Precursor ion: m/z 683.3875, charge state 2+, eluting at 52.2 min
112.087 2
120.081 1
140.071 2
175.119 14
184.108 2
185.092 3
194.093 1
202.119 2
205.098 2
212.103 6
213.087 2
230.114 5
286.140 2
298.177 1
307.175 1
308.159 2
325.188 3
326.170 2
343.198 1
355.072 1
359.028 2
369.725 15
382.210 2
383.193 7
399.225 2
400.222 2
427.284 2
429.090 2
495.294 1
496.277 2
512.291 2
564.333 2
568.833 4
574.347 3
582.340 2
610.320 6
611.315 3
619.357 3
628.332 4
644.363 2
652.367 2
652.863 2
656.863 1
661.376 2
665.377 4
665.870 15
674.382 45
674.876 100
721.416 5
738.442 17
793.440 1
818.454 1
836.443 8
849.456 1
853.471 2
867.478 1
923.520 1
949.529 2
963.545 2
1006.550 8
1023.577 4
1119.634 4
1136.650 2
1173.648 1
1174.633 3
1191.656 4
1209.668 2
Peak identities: 175.119 is y1, 738.442 is y5, 369.725 is y5^2+, 853.471 is y6, 1023.577 is y8, 512.291 is y8^2+, 1136.650 is y9, 568.833 is y9^2+, 619.357 is y10^2+, 230.114 is b2, 343.198 is b3, 400.222 is b4, 628.332 is b6, 1191.656 is b10, 574.347 is y4-NH3, 721.416 is y5-NH3, 836.443 is y6-NH3, 949.529 is y7-NH3, 1006.550 is y8-NH3, 1119.634 is y9-NH3, 212.103 is b2-H2O, 213.087 is b2-NH3, 325.188 is b3-H2O, 326.170 is b3-NH3, 382.210 is b4-H2O, 383.193 is b4-NH3, 495.294 is b5-H2O, 496.277 is b5-NH3, 610.320 is b6-H2O, 1173.648 is b10-H2O, 1174.633 is b10-NH3, 202.119 is a2, 674.382 is prec-H2O^2+, 674.876 is prec-NH3^2+, 286.140 is GLD internal, 399.225 is IGLD internal, 564.333 is FFLR internal, 112.087 is immonium R-NH3, 120.081 is immonium F
First choice: QTIGLDFFLRR
Est. probability: 0.99
Modifications: none; Chemical formula: C63H100N18O16; Theoretical neutral mass: 1364.7565 Da; Bond coverage: 7 of 10; Protein: Ras-related protein Rab-28 (RAB28, P51157); Neutral mass: 1364.760 Da; Order not shown by the fragments: F7-R10

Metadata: Sample source (organism): Homo sapiens. For digestion, trypsin was used. The peptide ions were fragmented by HCD.